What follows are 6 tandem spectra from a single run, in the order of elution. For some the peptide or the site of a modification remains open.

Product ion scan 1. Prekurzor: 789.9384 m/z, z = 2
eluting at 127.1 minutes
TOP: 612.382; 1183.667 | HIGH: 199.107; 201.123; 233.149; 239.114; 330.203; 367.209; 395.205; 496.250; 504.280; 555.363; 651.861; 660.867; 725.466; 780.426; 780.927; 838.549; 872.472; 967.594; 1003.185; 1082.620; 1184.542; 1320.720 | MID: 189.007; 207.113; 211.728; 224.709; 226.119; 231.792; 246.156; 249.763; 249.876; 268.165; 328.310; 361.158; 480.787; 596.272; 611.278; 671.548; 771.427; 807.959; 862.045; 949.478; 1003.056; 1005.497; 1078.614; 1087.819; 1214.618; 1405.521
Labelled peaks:
246.156  y2 +AR
555.363  y5 +PIV
612.382  y6 +G
725.466  y7 +L
838.549  y8 +L
967.594  y9 +E
1082.620  y10 +D
1183.667  y11 +T
1320.720  y12 +H
660.867  y12 2+
395.205  b4
496.250  b5 +T
611.278  b6 +D
651.861  y12-H2O 2+
1005.497  b10-H2O
367.209  a4
780.426  p-H2O 2+
780.927  p-NH3 2+
201.123  internal-SL
239.114  internal-HT
268.165  internal-LGP
Proposed peptide: GSLHTDELLGPIVAR with an M+1 precursor
Assignment confidence: 0.99
Close rivals: -
PTMs: none | Protein match: Phosphate acetyl/butyryltransferase family protein (CT1085, Q8KDG5) | Observed mass: 1577.862 Da (M+1 peak) | Order taken from the database: G1-L3, P11-V13, A14-R15

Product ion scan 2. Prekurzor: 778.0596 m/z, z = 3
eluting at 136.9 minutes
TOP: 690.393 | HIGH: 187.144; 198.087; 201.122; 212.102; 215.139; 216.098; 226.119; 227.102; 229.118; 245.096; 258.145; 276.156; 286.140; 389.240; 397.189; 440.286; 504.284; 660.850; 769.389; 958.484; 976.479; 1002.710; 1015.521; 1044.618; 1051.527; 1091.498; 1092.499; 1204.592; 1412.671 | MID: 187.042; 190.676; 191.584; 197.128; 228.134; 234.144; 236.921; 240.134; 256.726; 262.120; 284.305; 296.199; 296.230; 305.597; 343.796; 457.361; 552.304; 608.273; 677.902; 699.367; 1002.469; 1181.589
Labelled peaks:
276.156  y2 +EK
389.240  y3 +I
552.304  y4 +Y
699.367  y5 +F
976.479  y8 +GGY
1091.498  y9 +D
1204.592  y10 +L
258.145  b3 +LGS
240.134  b3-H2O
212.102  internal-PGG
286.140  internal-LDG
1092.499  y9 isotope
Proposed peptide: LGSDKKPGGWTLDGGYFYIEK with an M+1 precursor
Assignment confidence: 0.90
Close rivals: -
PTMs: none | Protein match: Porin domain-containing protein (CT0893, Q8KE01) | Observed mass: 2331.157 Da (M+1 peak) | Order taken from the database: L1-S3, D4-T11, G14-Y16, E20-K21

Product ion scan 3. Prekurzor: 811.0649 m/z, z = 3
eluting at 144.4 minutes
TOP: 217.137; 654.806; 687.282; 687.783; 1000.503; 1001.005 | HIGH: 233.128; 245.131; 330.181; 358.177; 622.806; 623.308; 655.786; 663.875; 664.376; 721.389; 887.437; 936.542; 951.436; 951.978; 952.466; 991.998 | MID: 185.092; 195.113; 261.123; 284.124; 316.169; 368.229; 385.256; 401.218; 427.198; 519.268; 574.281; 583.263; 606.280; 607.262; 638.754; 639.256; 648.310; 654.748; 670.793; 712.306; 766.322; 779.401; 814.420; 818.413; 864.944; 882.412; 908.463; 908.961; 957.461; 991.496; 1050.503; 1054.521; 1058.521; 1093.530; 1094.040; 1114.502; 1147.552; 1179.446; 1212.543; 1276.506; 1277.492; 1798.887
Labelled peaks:
385.256  y3 +PLR
936.542  y8
663.875  y11 2+ +FSR
721.389  y12 2+ +D
814.420  y14 2+ +AD
864.944  y15 2+ +T
908.463  y16 2+ +S
951.978  y17 2+ +S
1000.503  y18 2+ +P
1093.530  y20 2+ +AD
245.131  b2 +ML
316.169  b3 +A
368.229  y3-NH3
1798.887  y16-NH3
991.496  y18-H2O 2+
991.998  y18-NH3 2+
217.137  a2
284.124  internal-ADP
664.376  y11 2+ isotope
908.961  y16 2+ isotope
1001.005  y18 2+ isotope
1094.040  y20 2+ isotope
Proposed peptide: MLADPSSTADDFSRPGHIFPLR with an M+1 precursor
Assignment confidence: 0.99
Close rivals: -
PTMs: none | Protein match: Riboflavin biosynthesis protein RibBA (ribBA, Q8KC35) | Observed mass: 2430.173 Da (M+1 peak) | Order taken from the database: M1-L2, A9-D10, F12-R14, P15-F19, P20-R22

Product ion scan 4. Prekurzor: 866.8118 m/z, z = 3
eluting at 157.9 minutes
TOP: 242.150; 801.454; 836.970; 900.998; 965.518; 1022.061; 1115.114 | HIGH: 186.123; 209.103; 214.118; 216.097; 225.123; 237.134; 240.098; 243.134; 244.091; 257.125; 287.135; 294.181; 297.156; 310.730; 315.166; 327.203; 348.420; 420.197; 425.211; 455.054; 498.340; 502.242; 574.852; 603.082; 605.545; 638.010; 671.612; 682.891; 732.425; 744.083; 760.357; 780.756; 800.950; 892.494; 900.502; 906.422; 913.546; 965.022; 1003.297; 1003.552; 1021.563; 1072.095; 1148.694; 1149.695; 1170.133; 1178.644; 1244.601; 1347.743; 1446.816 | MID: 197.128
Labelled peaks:
498.340  y4
1148.694  y9
574.852  y9 2+
682.891  y11 2+ +TD
732.425  y12 2+ +V
800.950  y13 2+ +H
900.502  y15 2+ +QA
965.022  y16 2+ +E
1021.563  y17 2+ +L
1178.644  y20 2+ +QSV
242.150  b2 +LQ
1347.743  y11-NH3
1446.816  y12-NH3
1170.133  y20-NH3 2+
225.123  b2-NH3
297.156  internal-QSV-H2O
315.166  internal-QSV
801.454  y13 2+ isotope
900.998  y15 2+ isotope
965.518  y16 2+ isotope
1022.061  y17 2+ isotope
1149.695  y9 isotope
Proposed peptide: LQQSVLEQAHVTDAFYIRPLIR with an M+1 precursor
Assignment confidence: 0.90
Close rivals: -
PTMs: none | Protein match: Uncharacterized protein (CT2147, Q8KAK9) | Observed mass: 2597.414 Da (M+1 peak) | Order taken from the database: L1-Q2, Q3-V5, Q8-A9, T12-D13, A14-R18, P19-R22

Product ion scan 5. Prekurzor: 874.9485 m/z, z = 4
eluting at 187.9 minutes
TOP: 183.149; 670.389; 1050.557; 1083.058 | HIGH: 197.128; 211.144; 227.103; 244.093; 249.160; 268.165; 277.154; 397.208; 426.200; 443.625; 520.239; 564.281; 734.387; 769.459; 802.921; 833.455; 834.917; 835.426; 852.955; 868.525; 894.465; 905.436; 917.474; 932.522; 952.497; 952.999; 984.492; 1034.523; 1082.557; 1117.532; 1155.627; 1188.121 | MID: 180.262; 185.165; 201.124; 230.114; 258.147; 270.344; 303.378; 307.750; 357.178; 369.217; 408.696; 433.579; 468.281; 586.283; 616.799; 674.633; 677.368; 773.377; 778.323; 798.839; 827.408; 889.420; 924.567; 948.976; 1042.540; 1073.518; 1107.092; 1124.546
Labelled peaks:
564.281  y4
677.368  y5 +L
734.387  y6 +G
833.455  y7 +V
932.522  y8 +V
834.917  y14 2+
948.976  y16 2+ +EV
984.492  y17 2+ +A
1082.557  y19 2+ +PV
277.154  b2 +YI
520.239  b4 +DQ
905.436  b8
670.389  y6-CH4SO
769.459  y7-CH4SO
868.525  y8-CH4SO
802.921  y14-CH4SO 2+
952.497  y17-CH4SO 2+
1050.557  y19-CH4SO 2+
249.160  a2
268.165  internal-PVA
357.178  internal-IDQ
397.208  internal-PVAE
835.426  y14 2+ isotope
952.999  y17-CH4SO 2+ isotope
1083.058  y19 2+ isotope
Proposed peptide: YIDQINSAFAPIPVAEVPLFNNEVVGLEM(+15.99)LR, carrying a sodium ion in place of a proton (+21.982 Da) at an undetermined site
Assignment confidence: 0.40
Close rivals: -
Observed mass: 3495.765 Da

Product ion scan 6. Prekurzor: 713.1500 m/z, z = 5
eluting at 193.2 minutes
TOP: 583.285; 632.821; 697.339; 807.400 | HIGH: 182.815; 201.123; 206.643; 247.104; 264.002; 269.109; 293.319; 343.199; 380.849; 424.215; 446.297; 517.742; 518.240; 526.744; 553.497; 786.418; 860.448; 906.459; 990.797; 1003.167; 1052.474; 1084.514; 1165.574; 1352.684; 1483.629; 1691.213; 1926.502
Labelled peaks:
807.400  y6
906.459  y7 +V
1352.684  y11
1052.474  b9
526.744  b9 2+
1165.574  b10 +I
583.285  b10 2+
632.821  b11 2+ +V
697.339  b12 2+ +E
517.742  b9-H2O 2+
518.240  b9-H2O 2+ isotope
Proposed peptide: EFIHTHESAIVEMIEDVDIFAEVVPEDKYR with an M+1 precursor
Assignment confidence: 0.60
Close rivals: -
Observed mass: 3560.714 Da (M+1 peak)

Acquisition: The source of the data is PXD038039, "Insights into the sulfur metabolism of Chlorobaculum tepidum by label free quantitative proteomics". This sample is of Chlorobaculum tepidum TLS origin. Experimental condition: material: whole cell lysate; time: 40 hours post incubation. The digestion used trypsin. Spectra were acquired by HCD fragmentation.